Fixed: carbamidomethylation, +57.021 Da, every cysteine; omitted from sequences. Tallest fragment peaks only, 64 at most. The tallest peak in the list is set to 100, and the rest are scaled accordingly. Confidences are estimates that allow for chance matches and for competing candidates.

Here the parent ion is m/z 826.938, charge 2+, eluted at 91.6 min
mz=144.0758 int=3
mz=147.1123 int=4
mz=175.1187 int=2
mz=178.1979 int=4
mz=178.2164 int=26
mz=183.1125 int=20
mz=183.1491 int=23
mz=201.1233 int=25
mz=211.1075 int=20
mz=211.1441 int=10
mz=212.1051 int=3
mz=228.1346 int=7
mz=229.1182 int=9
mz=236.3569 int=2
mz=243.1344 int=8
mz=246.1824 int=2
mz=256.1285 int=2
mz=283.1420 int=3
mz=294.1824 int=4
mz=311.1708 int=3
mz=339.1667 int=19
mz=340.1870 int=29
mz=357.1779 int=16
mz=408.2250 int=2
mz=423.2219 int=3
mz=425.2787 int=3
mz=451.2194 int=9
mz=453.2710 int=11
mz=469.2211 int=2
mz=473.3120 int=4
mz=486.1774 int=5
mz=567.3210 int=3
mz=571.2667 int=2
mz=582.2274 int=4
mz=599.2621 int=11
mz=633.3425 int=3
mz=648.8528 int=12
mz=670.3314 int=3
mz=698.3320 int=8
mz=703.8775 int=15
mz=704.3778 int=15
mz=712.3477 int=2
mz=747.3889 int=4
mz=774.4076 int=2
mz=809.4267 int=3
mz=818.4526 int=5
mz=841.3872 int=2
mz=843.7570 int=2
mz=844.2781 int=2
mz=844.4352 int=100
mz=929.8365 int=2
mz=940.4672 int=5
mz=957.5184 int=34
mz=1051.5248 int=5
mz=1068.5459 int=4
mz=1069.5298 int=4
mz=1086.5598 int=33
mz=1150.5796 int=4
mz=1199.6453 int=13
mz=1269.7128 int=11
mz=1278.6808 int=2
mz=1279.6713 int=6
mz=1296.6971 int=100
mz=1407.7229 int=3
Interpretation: EVQPIELPNCNLVK (very high, 99%)
Monoisotopic mass: 1651.8603 Da; Share of listed intensity explained: 80%; Bonds covered: 11 of 13; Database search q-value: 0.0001; Organism: Macaca mulatta; Order taken from the database: E1-V2, N11-L12
Assignments: y11 (1296.6971), y7 (844.4352), y8 (957.5184), y9 (1086.5598), internal PIE (340.1870), a2 (201.1233), internal PI-CO (183.1491), b2-H2O (211.1075), b3-H2O (339.1667), b3 (357.1779), y12-NH3(2+) (704.3778), y12-H2O(2+) (703.8775), y10 (1199.6453), y11(2+) (648.8528), internal PIEL (453.2710), internal PNCNL (599.2621), internal PI (211.1441), b2 (229.1182), internal PNCNLV (698.3320), internal IE (243.1344), internal VQ (228.1346), y11-NH3 (1279.6713), internal PNCN (486.1774), y9-H2O (1068.5459), y1 (147.1123), y9-NH3 (1069.5298), y4 (473.3120), y6 (747.3889), y12-NH3 (1407.7229), y5 (633.3425), b5 (567.3210), internal PN (212.1051), y11-H2O (1278.6808), y2 (246.1824)

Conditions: The sample derives from Macaca mulatta. Sample details: material: depleted plasma; health: cortical injury of primary motor cortex; time: 14 days after injury (before second infusion). Proteolysis: trypsin. For these measurements the instrument was Orbitrap Fusion Lumos and fragmentation was done by HCD.